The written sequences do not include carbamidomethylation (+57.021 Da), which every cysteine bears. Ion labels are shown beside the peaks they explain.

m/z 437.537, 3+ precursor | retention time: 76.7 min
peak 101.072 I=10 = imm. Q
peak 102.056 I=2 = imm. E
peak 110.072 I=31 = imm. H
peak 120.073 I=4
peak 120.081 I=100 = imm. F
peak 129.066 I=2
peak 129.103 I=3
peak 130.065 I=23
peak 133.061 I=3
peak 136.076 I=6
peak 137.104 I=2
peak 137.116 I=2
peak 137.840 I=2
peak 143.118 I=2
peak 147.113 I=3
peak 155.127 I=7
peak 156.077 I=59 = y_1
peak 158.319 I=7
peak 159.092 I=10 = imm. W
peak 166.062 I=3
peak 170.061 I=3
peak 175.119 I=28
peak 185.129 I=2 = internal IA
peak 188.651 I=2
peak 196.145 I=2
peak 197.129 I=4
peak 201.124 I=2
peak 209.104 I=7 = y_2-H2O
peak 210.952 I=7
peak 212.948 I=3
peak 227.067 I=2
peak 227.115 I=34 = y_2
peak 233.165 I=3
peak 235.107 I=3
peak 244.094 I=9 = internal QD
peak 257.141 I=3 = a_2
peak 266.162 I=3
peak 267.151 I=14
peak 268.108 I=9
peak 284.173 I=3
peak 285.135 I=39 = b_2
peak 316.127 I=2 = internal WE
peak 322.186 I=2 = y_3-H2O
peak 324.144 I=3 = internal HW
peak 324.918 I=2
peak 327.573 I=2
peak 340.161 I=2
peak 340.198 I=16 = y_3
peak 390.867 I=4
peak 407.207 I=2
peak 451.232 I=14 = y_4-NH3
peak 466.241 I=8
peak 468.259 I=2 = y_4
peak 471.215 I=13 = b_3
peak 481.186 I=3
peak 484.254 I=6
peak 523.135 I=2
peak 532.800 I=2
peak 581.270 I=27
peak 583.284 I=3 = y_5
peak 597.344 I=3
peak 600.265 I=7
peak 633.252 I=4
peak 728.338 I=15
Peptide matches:
- FHWEQDQIAH: 99%
Modified residues: none; Molecular formula: C60H79N17O17; Matched intensity: 60%; Backbone bonds with an ion: 7 of 9; Organism: Homo sapiens; Residues whose order the peaks leave open: F1-H2, E4-Q5

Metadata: Biological source: Homo sapiens. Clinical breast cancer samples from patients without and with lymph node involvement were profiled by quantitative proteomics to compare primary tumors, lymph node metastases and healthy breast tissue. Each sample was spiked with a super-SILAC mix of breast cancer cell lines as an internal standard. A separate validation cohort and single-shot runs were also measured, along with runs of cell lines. For these spectra the fragmentation method was HCD.